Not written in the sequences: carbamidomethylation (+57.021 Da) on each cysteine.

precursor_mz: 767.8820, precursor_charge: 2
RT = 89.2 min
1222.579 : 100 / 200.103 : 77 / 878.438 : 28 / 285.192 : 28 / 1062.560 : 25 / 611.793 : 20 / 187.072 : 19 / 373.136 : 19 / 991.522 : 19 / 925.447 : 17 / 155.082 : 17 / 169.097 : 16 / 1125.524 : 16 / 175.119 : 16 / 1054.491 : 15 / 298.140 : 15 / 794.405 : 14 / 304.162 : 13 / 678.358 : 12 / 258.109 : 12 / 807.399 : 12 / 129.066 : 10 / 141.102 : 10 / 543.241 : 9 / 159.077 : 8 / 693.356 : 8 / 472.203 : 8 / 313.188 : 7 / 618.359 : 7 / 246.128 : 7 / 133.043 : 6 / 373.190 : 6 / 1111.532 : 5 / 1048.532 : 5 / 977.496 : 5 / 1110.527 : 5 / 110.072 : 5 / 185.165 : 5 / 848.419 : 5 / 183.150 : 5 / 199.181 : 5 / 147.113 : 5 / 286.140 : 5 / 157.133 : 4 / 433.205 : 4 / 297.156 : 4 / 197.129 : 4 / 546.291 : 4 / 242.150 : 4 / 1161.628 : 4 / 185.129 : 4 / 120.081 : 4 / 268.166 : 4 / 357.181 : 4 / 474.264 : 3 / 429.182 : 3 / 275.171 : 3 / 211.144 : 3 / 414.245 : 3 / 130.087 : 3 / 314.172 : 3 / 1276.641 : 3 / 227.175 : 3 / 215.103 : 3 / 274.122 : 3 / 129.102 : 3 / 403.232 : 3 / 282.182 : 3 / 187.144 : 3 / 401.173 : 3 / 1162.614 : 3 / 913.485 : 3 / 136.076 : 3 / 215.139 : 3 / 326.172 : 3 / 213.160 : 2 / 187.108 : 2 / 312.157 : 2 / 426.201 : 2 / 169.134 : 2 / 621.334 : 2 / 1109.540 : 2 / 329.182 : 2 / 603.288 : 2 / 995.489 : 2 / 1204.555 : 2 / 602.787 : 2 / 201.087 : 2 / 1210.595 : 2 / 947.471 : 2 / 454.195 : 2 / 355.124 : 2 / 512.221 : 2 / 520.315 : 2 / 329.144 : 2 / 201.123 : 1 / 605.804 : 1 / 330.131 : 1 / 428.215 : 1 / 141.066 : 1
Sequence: AGALPAEMTFLEER
Est. probability: 99%
Modified residues: none
Formula: C67H107N17O22S
Theoretical neutral mass: 1533.7497 Da
Error: -0.2 ppm
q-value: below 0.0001
Source protein: Protein translocase subunit SecD (secD, A1B1X3)
Position in protein: 366-379
Protein's organism: Paracoccus denitrificans
Measured neutral mass: 1533.749 Da
Stretches of unproven order: A1-G2
Annotated peaks: 175.119 y1 | 304.162 y2 | 433.205 y3 | 546.291 y4 | 693.356 y5 | 794.405 y6 | 925.447 y7 | 1054.491 y8 | 1125.524 y9 | 1222.579 y10 | 611.793 y10(2+) | 129.066 b2 | 200.103 b3 | 313.188 b4 | 602.787 y10-H2O(2+) | 285.192 a4 | 141.102 int. PA-CO | 157.133 int. AL-CO | 169.097 int. PA | 183.150 int. LP-CO | 185.129 int. AL | 201.087 int. AE | 211.144 int. LP | 242.150 int. GAL | 282.182 int. ALP | 298.140 int. PAE | 429.182 int. PAEM | 120.081 Imm-F | 603.288 y10-H2O(2+) M+1

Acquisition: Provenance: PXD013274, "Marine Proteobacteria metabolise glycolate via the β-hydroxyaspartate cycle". Material from Paracoccus denitrificans PD1222 was analysed. Conditions of this sample: strain: PD1222; material: cells; time: mid-exponential phase; extract: SDS lysate, tryptic peptides (SP3). The sample was digested using trypsin. The mass spectrometer was Q Exactive.